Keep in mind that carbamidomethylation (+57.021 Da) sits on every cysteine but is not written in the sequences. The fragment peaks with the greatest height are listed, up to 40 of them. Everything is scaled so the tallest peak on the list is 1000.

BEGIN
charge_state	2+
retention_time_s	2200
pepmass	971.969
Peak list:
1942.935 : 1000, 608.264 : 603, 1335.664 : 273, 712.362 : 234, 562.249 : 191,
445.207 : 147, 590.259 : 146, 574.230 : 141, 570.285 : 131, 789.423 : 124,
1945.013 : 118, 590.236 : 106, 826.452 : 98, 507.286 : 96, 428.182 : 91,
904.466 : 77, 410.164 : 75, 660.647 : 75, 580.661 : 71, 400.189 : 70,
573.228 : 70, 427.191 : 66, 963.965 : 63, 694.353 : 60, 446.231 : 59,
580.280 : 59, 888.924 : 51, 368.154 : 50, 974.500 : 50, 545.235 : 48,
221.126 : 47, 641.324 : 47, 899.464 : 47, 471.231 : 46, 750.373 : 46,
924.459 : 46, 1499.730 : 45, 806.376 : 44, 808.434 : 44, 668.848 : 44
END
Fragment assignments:
m/z 507.286: y4
m/z 789.423: y7 +PAN
m/z 1335.664: y12
m/z 445.207: b5
m/z 608.264: b6 +Y
m/z 806.376: b8 +PT
m/z 427.191: b5-H2O
m/z 428.182: b5-NH3
m/z 590.259: b6-H2O
m/z 1942.935: parent
Rank 1: TGTNAYPTFSNPANFNVK [90%]
Modifications: none
Calculated mass: 1941.9221 Da
Matched intensity: 53%
Cleavages seen: 5 of 17
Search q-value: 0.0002
Source protein: TonB-dependent receptor (CCNA_03248, A0A0H3CB68)
Position in protein: 274-291
Taxon: Caulobacter vibrioides
Measured neutral mass: 1941.923 Da
Residues the ladder does not order: T1-A5, P7-T8, F9-N11, P12-N14, F15-K18

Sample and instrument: Sample from Caulobacter vibrioides NA1000. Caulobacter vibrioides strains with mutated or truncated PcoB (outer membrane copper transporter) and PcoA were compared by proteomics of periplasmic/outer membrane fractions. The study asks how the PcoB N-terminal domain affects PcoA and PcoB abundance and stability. Sample details: strain: NA1000; medium: PYE. The proteins underwent trypsin digestion. Spectra were acquired on timsTOF Pro.